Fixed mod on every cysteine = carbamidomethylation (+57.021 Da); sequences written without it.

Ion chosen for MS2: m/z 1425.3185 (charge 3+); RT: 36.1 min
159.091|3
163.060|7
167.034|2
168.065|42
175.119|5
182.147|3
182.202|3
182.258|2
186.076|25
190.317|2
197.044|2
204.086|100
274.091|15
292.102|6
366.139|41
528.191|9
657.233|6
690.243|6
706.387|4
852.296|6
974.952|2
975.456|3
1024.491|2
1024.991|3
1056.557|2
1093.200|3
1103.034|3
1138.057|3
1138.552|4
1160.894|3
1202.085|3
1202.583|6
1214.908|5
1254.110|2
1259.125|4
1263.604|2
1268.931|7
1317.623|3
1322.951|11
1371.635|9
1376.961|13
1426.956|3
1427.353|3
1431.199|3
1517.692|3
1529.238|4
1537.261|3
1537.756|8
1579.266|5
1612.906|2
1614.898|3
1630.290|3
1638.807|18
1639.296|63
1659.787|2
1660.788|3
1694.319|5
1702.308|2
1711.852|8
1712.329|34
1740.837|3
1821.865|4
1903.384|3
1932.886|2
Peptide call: VNGTWLQAGVVSWGEGCAQPNRPGIYTR with an N-glycan of about 1200 Da, composition not settled 0.90
Annotation: 175.119 [y1] | 706.387 [y6] | 974.952 [y17²⁺] | 1024.491 [y18²⁺] | 1138.057 [y21²⁺] | 1202.085 [y22²⁺] | 1056.557 [y9-NH3] | 168.065 [ox HexNAc-2H2O] | 186.076 [ox HexNAc-H2O] | 204.086 [ox HexNAc] | 366.139 [ox HexHexNAc] | 528.191 [ox Hex2HexNAc] | 1537.261 [Y0²⁺] | 1638.807 [Y1²⁺] | 159.091 [imm(W)] | 975.456 [y17²⁺ 13C] | 1024.991 [y18²⁺ 13C] | 1138.552 [y21²⁺ 13C] | 1202.583 [y22²⁺ 13C] | 1537.756 [Y0²⁺ 13C] | 1639.296 [Y1²⁺ 13C]

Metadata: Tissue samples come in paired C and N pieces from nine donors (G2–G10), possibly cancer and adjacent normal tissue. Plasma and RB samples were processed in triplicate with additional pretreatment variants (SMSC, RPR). Digested with trypsin. Fragmentation = HCD.